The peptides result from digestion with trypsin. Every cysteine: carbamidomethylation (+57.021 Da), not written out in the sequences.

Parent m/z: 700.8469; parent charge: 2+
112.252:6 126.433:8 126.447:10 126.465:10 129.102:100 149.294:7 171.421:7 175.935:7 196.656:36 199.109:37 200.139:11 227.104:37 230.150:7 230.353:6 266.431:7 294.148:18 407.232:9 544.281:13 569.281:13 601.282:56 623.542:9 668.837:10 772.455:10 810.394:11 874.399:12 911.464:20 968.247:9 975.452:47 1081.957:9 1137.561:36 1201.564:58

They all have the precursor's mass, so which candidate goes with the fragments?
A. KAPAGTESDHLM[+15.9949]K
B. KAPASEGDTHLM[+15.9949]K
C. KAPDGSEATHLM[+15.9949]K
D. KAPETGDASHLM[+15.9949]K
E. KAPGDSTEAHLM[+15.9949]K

Answer D: KAPETGDASHLM[+15.9949]K.

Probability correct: 99%
Peak identities: y2 at 294.148, y3 at 407.232, y4 at 544.281, y8 at 874.399, y9 at 975.452, y11 at 1201.564, y11++ at 601.282, b2 at 200.139, y1-H2O at 129.102, y2-CH4SO at 230.150, y11-CH4SO++ at 569.281